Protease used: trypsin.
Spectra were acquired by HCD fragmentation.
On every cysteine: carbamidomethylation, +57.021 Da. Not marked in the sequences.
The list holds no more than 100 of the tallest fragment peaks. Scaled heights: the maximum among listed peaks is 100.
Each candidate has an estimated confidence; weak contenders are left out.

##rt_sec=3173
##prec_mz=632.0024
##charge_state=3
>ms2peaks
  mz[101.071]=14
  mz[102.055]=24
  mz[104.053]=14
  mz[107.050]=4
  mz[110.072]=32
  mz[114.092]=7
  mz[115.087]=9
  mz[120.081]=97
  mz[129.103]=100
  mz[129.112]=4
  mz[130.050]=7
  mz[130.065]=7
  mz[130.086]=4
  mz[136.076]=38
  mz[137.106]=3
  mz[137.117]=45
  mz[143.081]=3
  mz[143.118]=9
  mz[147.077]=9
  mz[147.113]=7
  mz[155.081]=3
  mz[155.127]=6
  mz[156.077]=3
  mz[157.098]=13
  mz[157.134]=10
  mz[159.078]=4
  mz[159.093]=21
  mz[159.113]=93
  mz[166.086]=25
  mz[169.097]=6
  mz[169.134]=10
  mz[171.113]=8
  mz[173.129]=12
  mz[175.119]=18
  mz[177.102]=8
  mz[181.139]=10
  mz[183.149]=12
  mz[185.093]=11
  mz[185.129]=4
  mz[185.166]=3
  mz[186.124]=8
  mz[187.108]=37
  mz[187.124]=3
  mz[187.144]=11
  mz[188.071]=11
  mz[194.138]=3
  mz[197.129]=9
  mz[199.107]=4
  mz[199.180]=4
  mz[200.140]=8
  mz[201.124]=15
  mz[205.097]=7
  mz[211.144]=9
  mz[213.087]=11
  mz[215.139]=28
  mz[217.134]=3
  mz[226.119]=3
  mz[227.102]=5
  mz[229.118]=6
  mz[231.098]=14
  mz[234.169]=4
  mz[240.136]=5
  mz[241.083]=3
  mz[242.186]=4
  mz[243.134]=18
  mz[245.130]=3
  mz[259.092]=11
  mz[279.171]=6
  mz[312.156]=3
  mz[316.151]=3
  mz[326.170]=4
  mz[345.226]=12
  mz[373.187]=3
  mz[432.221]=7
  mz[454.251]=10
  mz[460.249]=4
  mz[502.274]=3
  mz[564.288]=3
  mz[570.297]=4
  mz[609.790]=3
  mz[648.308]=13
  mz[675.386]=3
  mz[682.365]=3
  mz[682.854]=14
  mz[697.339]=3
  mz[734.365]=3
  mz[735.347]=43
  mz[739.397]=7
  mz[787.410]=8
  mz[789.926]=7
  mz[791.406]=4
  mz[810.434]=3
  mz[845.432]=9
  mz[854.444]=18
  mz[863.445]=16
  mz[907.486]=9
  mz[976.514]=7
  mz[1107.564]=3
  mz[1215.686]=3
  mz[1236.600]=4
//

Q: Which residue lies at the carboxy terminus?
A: Arginine, i.e. R.

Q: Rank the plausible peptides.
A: SVETLKEMIKSGMN[+0.9840]VAR
Match confidence: fairly confident, 90%
Alternative assignments: none in contention

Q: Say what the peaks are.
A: 159.113 (a2+), 735.347 (y7+), 187.108 (b2+), 102.055 (immonium E), 175.119 (y1+), 854.444 (y15++), 863.445 (y8+), 104.053 (immonium M), 682.854 (y12++), 648.308 (y6+), 345.226 (y3+), 845.432 (y8-H2O+), 787.410 (b7+), 432.221 (y8++), 789.926 (y14++), 976.514 (y9+), 739.397 (y13++), 169.097 (b2-H2O+), 1236.600 (y11+), 460.249 (y4+), 129.112 (immonium R), 1107.564 (y10+), 609.790 (y11-H2O++), 316.151 (b3+)

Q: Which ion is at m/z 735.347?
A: That peak, m/z 735.347, is y7+: the last 7 residues (SGMNVAR), charge 1+.

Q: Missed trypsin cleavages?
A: The sequence shows 2: after K6 and K10.

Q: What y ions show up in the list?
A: y1, y3, y4, y6, y7, y8, y9, y10, y11, y12, y13, y14 and y15.

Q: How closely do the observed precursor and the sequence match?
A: The calculated m/z equals 631.9973; accordingly, the error equals +8.1 ppm.